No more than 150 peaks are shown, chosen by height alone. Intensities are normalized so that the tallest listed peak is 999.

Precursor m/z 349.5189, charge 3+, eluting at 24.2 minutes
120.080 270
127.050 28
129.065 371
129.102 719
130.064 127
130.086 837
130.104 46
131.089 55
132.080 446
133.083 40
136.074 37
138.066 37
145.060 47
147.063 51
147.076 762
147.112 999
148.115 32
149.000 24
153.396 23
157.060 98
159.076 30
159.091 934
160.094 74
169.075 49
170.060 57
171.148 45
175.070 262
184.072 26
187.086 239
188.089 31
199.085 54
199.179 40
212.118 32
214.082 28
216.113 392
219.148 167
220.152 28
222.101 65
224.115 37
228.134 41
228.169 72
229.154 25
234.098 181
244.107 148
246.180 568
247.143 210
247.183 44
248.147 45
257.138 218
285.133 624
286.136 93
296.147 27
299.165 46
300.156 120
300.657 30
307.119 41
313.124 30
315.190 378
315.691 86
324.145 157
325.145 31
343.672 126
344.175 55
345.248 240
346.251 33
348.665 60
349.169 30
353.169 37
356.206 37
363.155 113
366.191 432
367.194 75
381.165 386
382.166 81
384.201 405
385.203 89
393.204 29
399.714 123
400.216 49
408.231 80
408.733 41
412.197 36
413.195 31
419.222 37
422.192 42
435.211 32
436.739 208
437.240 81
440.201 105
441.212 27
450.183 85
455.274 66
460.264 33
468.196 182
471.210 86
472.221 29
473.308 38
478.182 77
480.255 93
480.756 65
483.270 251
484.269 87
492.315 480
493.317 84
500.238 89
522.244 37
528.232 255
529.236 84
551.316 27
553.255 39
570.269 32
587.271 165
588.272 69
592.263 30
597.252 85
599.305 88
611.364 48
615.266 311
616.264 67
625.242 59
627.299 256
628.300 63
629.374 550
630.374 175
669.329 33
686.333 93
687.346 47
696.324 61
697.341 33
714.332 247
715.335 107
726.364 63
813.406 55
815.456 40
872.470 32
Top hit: SSGWHFVVK [near certain]
Mods: none
Mass error: +0.3 ppm
Share of listed intensity explained: 67%
Cleavages seen: 8 of 8
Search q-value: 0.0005
Protein: Complement component C7 (C7, P10643)
Location: 339-347
Protein's organism: Homo sapiens
Precursor neutral mass: 1045.535 Da
Order not shown by the fragments: none
Labelled peaks:
- immonium F, 120.080
- internal SG-18, 127.050
- y1-18, 129.102
- y1-17, 130.086
- y1-18 isotope, 130.104
- y1-17 isotope, 131.089
- internal SG, 145.060
- a2, 147.076
- y1, 147.112
- y1 isotope, 148.115
- b2-18, 157.060
- immonium W, 159.091
- immonium W isotope, 160.094
- b2, 175.070
- b3-18, 214.082
- internal GW-28, 216.113
- internal FV-28, 219.148
- internal FV-28 isotope, 220.152
- y2-18, 228.169
- y2-17, 229.154
- internal GW, 244.107
- y2, 246.180
- internal FV, 247.143
- y2 isotope, 247.183
- internal FV isotope, 248.147
- internal HF-28, 257.138
- internal HF, 285.133
- internal HF isotope, 286.136
- internal WH-28, 296.147
- y5^2+, 315.190
- y5^2+ isotope, 315.691
- internal WH, 324.145
- y3, 345.248
- y3 isotope, 346.251
- internal GWH, 381.165
- internal GWH isotope, 382.166
- internal HFV, 384.201
- internal HFV isotope, 385.203
- y6-17^2+, 399.714
- y6-17^2+ isotope, 400.216
- y6^2+, 408.231
- y6^2+ isotope, 408.733
- y7^2+, 436.739
- y7^2+ isotope, 437.240
- internal SGWH, 468.196
- internal WHF, 471.210
- y8^2+, 480.255
- y8^2+ isotope, 480.756
- internal HFVV, 483.270
- internal HFVV isotope, 484.269
- y4, 492.315
- y4 isotope, 493.317
- internal GWHF, 528.232
- internal GWHF isotope, 529.236
- y5, 629.374
- y5 isotope, 630.374
- y6, 815.456
- y7, 872.470

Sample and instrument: This sample is of Homo sapiens origin. Serum diluted in 8 M urea, reduced (DTT), alkylated (IAA), trypsin digested, SepPak desalted; 500 ng on EASY-nLC 1200 with 40 cm C18 column, Q Exactive HF, data-dependent top-15 HCD. The sample: material: cord blood serum; clinical group: HLA-conferred type 1 diabetes risk; time: birth. Digest: trypsin. The peptide ions were fragmented by HCD; the mass spectrometer was Q Exactive HF.